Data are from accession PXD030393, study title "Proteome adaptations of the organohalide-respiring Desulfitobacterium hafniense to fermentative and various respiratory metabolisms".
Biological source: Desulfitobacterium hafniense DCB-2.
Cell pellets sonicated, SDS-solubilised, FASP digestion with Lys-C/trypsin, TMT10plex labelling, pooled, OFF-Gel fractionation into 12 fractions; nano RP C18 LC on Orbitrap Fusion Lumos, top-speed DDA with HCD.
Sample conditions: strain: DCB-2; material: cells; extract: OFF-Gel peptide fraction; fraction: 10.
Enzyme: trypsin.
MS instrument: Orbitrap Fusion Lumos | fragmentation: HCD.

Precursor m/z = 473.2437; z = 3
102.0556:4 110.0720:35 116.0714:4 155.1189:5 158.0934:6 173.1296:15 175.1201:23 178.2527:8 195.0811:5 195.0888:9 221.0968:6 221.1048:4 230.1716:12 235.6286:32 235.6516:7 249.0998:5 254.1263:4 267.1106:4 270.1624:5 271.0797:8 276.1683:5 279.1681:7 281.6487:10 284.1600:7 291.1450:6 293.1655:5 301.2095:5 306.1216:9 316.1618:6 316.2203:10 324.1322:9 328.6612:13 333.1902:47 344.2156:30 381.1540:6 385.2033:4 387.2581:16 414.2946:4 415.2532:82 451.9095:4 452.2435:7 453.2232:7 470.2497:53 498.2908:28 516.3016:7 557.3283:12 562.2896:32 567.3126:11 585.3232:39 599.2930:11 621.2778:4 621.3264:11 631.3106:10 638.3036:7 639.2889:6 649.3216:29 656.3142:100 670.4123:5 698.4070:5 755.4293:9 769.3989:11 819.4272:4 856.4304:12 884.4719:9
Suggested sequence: [TMT6plex]-NAM[Oxidation]SIGEHGTR
Estimated confidence: near certain, 99%
Calculated monoisotopic mass: 1416.6983 Da
Error: +7.8 ppm
Share of listed intensity explained: 84%
Protein: Selenocysteine-specific elongation factor (Dhaf_4266, B8FUK1)
Neutral mass: 1416.709 Da
Residues whose order the peaks leave open: none
Fragment ions: 175.12 y1 +R, 276.17 y2 +T, 333.19 y3 +G, 470.25 y4 +H, 235.63 y4²⁺, 599.29 y5 +E, 656.31 y6 +G, 328.66 y6²⁺, 769.40 y7 +I, 385.20 y7²⁺, 856.43 y8 +S, 344.22 b1 +[TMT6plex]-N, 415.25 b2 +A, 562.29 b3 +M[Oxidation], 649.32 b4 +S, 819.43 b6 +IG, 158.09 y1-NH3, 316.16 y3-NH3, 452.24 y4-H2O, 453.22 y4-NH3, 291.15 y5-H2O²⁺, 638.30 y6-H2O, 639.29 y6-NH3, 498.29 b3-CH4SO, 585.32 b4-CH4SO, 631.31 b4-H2O, 698.41 b5-CH4SO, 755.43 b6-CH4SO, 884.47 b7-CH4SO, 316.22 a1, 387.26 a2, 621.33 a4, 451.91 precursor-CH4SO³⁺, 195.09 HG internal, 249.10 EH-H2O internal, 267.11 EH internal, 306.12 GEH-H2O internal, 324.13 GEH internal, 381.15 GEHG internal, 102.06 Imm-E, 110.07 Imm-H, 230.17 cleaved tag